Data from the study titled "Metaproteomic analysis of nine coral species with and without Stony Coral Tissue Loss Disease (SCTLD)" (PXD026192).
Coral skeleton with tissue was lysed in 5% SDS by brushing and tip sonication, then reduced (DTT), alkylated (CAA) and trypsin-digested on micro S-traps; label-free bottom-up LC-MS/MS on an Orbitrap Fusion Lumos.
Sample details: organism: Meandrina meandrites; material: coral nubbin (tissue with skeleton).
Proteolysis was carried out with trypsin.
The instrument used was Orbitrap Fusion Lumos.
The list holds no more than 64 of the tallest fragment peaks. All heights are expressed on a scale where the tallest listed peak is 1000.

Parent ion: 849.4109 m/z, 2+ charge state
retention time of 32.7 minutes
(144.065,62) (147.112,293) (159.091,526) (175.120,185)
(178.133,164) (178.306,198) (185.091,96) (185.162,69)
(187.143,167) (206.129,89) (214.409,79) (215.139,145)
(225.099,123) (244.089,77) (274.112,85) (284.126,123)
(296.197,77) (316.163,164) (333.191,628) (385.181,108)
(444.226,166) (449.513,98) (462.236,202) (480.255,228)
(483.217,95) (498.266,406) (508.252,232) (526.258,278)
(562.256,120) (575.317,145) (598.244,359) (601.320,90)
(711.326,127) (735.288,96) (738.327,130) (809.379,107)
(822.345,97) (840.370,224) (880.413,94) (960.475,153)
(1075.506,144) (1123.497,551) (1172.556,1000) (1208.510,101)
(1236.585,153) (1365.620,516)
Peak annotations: 147.112 [y1 +K], 333.191 [y2 +W], 462.236 [y3 +E], 575.317 [y4 +I], 960.475 [y8], 1075.506 [y9 +N(deam)], 1172.556 [y10 +P], 215.139 [b2 +LT], 526.258 [b5 +SSH], 809.379 [b8 +PN(deam)A], 880.413 [b9 +A], 1123.497 [b11 +QD], 562.256 [b11^2], 1236.585 [b12 +I], 1365.620 [b13 +E], 316.163 [y2-NH3], 444.226 [y3-H2O], 508.252 [b5-H2O], 187.143 [a2], 498.266 [a5], 225.099 [internal SH], 483.217 [internal PN(deam)AAQ], 598.244 [internal PN(deam)AAQD], 159.091 [immonium W]
Ranked matches: {"LTSSHPN(deam)AAQDIEWK": "almost certain, 99%"}
Modified residues: deamidation on N7; Formula: C74H112N20O26; Precursor mass error: +0.9 ppm; Matched intensity: 72%; Bonds covered: 10 of 14; Order taken from the database: L1-T2, S3-H5, Q10-D11